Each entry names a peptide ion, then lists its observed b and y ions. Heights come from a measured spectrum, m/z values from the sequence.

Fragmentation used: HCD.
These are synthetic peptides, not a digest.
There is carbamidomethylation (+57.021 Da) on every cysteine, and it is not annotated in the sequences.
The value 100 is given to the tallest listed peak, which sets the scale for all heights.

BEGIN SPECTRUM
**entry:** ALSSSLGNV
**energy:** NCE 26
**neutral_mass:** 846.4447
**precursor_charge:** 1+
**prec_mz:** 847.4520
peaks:
mz:185.128 int:19 "b2"
mz:232.129 int:23 "y2"
mz:272.160 int:31 "b3"
mz:289.151 int:29 "y3"
mz:359.193 int:18 "b4"
mz:402.235 int:76 "y4"
mz:446.225 int:100 "b5"
mz:489.267 int:52 "y5"
mz:559.309 int:84 "b6"
mz:576.299 int:37 "y6"
mz:616.330 int:49 "b7"
mz:663.331 int:55 "y7"
mz:730.373 int:54 "b8"
mz:776.415 int:10 "y8"
END SPECTRUM

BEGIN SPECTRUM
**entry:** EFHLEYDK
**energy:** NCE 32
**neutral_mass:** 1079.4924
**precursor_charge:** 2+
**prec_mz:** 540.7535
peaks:
mz:147.113 int:61 "y1"
mz:262.140 int:32 "y2"
mz:277.118 int:5 "b2"
mz:402.698 int:100 "y6^2+"
mz:414.177 int:43 "b3"
mz:425.203 int:27 "y3"
mz:476.232 int:19 "y7^2+"
mz:527.261 int:12 "b4"
mz:554.246 int:47 "y4"
mz:656.304 int:7 "b5"
mz:667.330 int:52 "y5"
mz:804.389 int:35 "y6"
mz:819.367 int:5 "b6"
mz:934.394 int:6 "b7"
mz:951.457 int:5 "y7"
END SPECTRUM

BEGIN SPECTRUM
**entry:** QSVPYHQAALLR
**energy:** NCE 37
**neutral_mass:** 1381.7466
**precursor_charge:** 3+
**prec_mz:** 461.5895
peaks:
mz:175.119 int:37 "y1"
mz:201.147 int:1 "y3^2+"
mz:216.098 int:5 "b2"
mz:272.184 int:1 "y5^2+"
mz:288.203 int:13 "y2"
mz:315.166 int:3 "b3"
mz:401.287 int:18 "y3"
mz:404.743 int:56 "y7^2+"
mz:472.324 int:35 "y4"
mz:486.275 int:12 "y8^2+"
mz:534.801 int:13 "y9^2+"
mz:543.361 int:81 "y5"
mz:671.420 int:100 "y6"
mz:808.479 int:36 "y7"
mz:971.542 int:13 "y8"
mz:1068.595 int:8 "y9"
END SPECTRUM

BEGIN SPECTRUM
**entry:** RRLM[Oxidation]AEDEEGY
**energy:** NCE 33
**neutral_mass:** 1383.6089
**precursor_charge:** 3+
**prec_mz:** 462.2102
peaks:
mz:182.081 int:100 "y1"
mz:239.103 int:32 "y2"
mz:387.208 int:5 "b6^2+"
mz:444.721 int:71 "b7^2+"
mz:509.243 int:36 "b8^2+"
mz:573.764 int:37 "b9^2+"
mz:602.275 int:26 "b10^2+"
END SPECTRUM

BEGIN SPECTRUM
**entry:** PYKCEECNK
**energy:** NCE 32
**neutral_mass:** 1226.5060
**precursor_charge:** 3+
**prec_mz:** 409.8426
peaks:
mz:147.113 int:100 "y1"
mz:261.156 int:32 "y2"
mz:421.186 int:32 "y3"
mz:484.202 int:87 "y7^2+"
mz:550.229 int:23 "y4"
mz:565.734 int:72 "y8^2+"
mz:679.272 int:25 "y5"
mz:839.302 int:99 "y6"
END SPECTRUM

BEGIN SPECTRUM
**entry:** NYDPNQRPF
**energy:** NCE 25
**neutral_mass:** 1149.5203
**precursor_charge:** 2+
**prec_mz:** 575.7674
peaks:
mz:166.086 int:2 "y1"
mz:263.139 int:7 "y2"
mz:278.114 int:43 "b2"
mz:331.174 int:1 "y5^2+"
mz:379.701 int:21 "y6^2+"
mz:393.140 int:24 "b3"
mz:419.240 int:4 "y3"
mz:437.214 int:11 "y7^2+"
mz:493.228 int:1 "b8^2+"
mz:518.746 int:4 "y8^2+"
mz:547.299 int:3 "y4"
mz:661.342 int:4 "y5"
mz:732.295 int:1 "b6"
mz:758.394 int:100 "y6"
mz:873.421 int:64 "y7"
mz:888.396 int:5 "b7"
mz:1036.485 int:2 "y8"
END SPECTRUM

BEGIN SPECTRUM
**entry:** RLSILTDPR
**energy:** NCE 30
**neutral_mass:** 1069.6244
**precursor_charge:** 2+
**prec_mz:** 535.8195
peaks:
mz:175.119 int:4 "y1"
mz:272.172 int:100 "y2"
mz:583.393 int:1 "b5"
mz:684.440 int:1 "b6"
mz:799.467 int:84 "b7"
mz:914.531 int:1 "y8"
END SPECTRUM

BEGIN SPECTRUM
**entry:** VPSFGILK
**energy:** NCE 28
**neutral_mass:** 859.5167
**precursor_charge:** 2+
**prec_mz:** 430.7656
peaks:
mz:147.113 int:4 "y1"
mz:197.128 int:4 "b2"
mz:260.197 int:2 "y2"
mz:284.160 int:1 "b3"
mz:381.231 int:100 "y7^2+"
mz:430.302 int:3 "y4"
mz:577.371 int:4 "y5"
mz:601.334 int:1 "b6"
mz:664.403 int:20 "y6"
mz:714.419 int:1 "b7"
mz:761.456 int:24 "y7"
END SPECTRUM